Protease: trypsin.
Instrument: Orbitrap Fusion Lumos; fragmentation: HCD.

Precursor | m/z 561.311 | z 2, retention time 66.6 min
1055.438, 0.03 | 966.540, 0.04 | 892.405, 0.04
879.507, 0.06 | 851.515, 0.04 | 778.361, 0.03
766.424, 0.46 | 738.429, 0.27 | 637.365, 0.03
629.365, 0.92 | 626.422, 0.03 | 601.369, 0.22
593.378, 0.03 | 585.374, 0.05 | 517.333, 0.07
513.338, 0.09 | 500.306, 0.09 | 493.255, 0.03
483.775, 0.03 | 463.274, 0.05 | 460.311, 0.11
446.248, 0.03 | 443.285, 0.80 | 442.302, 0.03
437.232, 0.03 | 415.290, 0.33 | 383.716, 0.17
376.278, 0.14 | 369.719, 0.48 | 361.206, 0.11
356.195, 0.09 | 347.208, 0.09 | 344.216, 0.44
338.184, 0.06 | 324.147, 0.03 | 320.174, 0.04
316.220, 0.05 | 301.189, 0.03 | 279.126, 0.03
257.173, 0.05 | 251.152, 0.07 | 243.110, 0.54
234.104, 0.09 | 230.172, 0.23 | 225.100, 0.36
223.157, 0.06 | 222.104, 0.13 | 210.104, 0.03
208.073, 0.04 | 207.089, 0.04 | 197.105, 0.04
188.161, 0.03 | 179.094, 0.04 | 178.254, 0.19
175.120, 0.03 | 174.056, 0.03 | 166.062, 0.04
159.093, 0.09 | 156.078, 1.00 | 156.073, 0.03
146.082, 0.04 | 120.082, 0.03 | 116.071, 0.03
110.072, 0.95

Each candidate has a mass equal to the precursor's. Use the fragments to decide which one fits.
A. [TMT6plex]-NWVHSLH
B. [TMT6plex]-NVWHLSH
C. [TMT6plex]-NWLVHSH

B
The counts of b and y ions that match are 9 for A, 12 for B and 6 for C.

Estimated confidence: very high, 98%
Interpreted peaks: 156.08 = y1, 110.07 = immonium H, 629.37 = b3, 443.29 = b2, 243.11 = y2, 766.42 = b4, 344.22 = b1, 225.10 = y2-H2O, 415.29 = a2, 738.43 = a4, 230.17 = cleaved tag, 601.37 = a3, 383.72 = b4²⁺, 159.09 = immonium W, 356.20 = y3, 251.15 = internal HL, 338.18 = y3-H2O, 879.51 = b5, 223.16 = internal HL-CO, 316.22 = a1, 966.54 = b6, 851.52 = a5, 437.23 = internal WHL, 493.26 = y4, 483.78 = b6²⁺, 324.15 = internal WH